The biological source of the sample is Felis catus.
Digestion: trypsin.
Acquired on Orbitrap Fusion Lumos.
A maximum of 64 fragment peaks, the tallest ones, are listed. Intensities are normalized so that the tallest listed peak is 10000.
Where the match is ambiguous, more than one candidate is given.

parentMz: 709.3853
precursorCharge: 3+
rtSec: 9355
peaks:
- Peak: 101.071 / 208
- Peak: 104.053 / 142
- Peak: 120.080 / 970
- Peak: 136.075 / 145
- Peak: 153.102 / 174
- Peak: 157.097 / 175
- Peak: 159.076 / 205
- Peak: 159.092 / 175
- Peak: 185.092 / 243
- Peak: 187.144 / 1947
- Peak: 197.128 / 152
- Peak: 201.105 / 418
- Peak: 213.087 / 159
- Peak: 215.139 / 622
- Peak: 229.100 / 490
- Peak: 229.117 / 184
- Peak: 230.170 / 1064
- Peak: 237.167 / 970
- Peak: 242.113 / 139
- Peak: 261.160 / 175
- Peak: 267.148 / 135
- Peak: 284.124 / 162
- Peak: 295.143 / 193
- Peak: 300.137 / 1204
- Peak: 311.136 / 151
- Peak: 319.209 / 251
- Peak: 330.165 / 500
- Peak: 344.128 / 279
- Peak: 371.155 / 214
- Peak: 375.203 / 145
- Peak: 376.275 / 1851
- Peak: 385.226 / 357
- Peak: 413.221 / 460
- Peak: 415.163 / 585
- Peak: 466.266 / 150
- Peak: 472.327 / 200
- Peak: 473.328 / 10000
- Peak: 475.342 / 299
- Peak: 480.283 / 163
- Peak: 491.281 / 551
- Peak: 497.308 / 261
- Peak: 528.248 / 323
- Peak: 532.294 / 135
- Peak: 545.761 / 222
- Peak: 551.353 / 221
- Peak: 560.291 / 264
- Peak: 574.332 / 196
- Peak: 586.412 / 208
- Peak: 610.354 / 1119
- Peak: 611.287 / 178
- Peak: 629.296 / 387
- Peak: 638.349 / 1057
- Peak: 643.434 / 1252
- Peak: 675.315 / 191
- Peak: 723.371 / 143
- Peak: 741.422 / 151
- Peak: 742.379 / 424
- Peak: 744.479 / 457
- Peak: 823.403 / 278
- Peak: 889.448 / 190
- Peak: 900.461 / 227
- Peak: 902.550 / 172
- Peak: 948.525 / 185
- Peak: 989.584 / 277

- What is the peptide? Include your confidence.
  TLDPMAIFFTSGTTGLPK(+229.16)
ID confidence: secure, 99%

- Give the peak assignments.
  104.05	imm. M
120.08	imm. F
159.08	int GT
185.09	int DP-CO
187.14	a2+
197.13	b2-H2O+
201.11	int PM-CO
213.09	int DP
215.14	b2+
229.10	int PM
229.12	int LD
230.17	whole tag
237.17	y2++
261.16	int IF
267.15	int FF-CO
295.14	int FF
300.14	int PMA
330.17	b3+
344.13	int DPM
376.28	y1+
413.22	int PMAI
415.16	int DPMA
473.33	y2+
560.29	int PMAIF
586.41	y3+
611.29	b6-H2O+
629.30	b6+
643.43	y4+
742.38	b7+
744.48	y5+
889.45	b8+
902.55	y7+
989.58	y8+

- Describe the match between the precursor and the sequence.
  From the calculated m/z, 709.3850, an error of +0.4 ppm follows.

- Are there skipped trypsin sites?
  None.